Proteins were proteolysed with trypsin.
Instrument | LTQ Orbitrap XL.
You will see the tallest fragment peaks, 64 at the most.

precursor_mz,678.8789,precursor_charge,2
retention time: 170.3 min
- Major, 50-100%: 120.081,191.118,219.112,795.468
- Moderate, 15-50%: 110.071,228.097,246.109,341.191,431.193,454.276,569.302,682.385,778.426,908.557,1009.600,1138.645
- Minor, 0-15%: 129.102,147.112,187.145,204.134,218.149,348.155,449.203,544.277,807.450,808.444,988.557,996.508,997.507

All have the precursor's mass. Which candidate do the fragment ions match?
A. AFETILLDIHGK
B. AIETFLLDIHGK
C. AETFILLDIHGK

Chosen: A (AFETILLDIHGK). b and y ions with a match: 13 for A, 7 for B and 9 for C.

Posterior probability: 99%
Marked peaks: [(110.07, "imm. H"), (120.08, "imm. F"), (129.10, "y1-H2O"), (147.11, "y1"), (191.12, "a2"), (204.13, "y2"), (219.11, "b2"), (341.19, "y3"), (348.16, "b3"), (431.19, "b4-H2O"), (449.20, "b4"), (454.28, "y4"), (544.28, "b5-H2O"), (569.30, "y5"), (682.39, "y6"), (795.47, "y7"), (908.56, "y8"), (1009.60, "y9"), (1138.65, "y10")]